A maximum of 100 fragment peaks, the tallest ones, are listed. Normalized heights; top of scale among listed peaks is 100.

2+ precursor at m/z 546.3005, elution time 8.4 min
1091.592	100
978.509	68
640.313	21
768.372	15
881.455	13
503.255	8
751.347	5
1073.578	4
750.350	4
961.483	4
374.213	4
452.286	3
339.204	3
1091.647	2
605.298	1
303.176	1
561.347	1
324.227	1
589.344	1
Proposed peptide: IPLQHEAAGR [firm]
Error: -1.7 ppm
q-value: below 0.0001
Protein match: Peptidase M42 family protein (Amuc_0537, B2UP05)
Protein positions: 286-295
Protein's organism: Akkermansia muciniphila
Neutral mass: 1090.586 Da
Residues whose order the peaks leave open: A8-R10
Marked peaks:
- y3, 303.176
- y4, 374.213
- y5, 503.255
- y6, 640.313
- y7, 768.372
- y8, 881.455
- y9, 978.509
- b3, 324.227
- b4, 452.286
- b5, 589.344
- y7-NH3, 751.347
- y9-NH3, 961.483
- a5, 561.347
- precursor, 1091.592
- int(PLQ), 339.204
- int(PLQHE), 605.298

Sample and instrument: The sample was sourced from Akkermansia muciniphila ATCC BAA-835. Sample conditions: strain: ATCC BAA-835; treatment: monoculture; medium: BHI base medium; material: cell pellet; time: 24 h. Digestion: trypsin. The peptides were measured on timsTOF Pro.